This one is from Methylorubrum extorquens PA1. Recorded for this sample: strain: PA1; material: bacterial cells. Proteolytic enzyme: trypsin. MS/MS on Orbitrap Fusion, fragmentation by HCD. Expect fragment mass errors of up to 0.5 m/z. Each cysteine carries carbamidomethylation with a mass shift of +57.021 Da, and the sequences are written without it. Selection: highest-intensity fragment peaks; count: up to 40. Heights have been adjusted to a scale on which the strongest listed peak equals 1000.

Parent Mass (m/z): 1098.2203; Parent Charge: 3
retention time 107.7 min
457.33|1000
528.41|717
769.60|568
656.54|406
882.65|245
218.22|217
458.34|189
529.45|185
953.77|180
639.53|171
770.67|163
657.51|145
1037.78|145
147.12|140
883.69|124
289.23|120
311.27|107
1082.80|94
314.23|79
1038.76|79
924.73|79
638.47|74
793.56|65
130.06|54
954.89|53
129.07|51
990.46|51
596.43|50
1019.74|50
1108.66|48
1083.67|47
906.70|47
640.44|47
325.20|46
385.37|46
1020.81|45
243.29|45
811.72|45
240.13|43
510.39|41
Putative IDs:
  LSQPLNSALIADDEEDADEALEAIIQAPAAAK - 90%
Elemental formula: C141H230N36O54
Monoisotopic mass: 3291.6358 Da
Precursor error: +1.0 ppm
Intensity explained: 92%
Precursor neutral mass: 3291.639 Da
Peaks accounted for:
147.12	y1
218.22	y2
289.23	y3
457.33	y5
528.41	y6
656.54	y7
769.60	y8
385.37	y8++
882.65	y9
953.77	y10
1082.80	y11
811.72	b8
924.73	b9
1037.78	b10
1108.66	b11
510.39	y6-H2O
638.47	y7-H2O
639.53	y7-NH3
311.27	b3-H2O
793.56	b8-H2O
906.70	b9-H2O
1019.74	b10-H2O
458.34	y5 13C
529.45	y6 13C
640.44	y7-NH3 13C
657.51	y7 13C
770.67	y8 13C
883.69	y9 13C
954.89	y10 13C
1038.76	b10 13C
1083.67	y11 13C